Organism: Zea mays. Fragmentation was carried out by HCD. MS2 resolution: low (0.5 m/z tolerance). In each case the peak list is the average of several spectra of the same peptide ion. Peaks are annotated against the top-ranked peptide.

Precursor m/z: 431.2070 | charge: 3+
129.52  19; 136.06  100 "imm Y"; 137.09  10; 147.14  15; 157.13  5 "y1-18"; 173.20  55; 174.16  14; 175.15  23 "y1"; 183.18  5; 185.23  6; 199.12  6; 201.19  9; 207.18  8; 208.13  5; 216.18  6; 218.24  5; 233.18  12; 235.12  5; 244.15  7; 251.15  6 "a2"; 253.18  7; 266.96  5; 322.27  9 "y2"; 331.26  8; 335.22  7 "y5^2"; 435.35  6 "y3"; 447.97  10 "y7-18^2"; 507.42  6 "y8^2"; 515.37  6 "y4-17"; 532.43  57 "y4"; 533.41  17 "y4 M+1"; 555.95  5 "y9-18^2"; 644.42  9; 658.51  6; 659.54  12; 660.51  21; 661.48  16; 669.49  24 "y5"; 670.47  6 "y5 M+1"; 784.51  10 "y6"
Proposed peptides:
- YDTQDHPLFR - firm, 99%
Formula: C58H82N16O18 | Monoisotopic mass: 1290.5993 Da | Bond coverage: 7 of 9 | Order taken from the database: Y1-D2, T3-Q4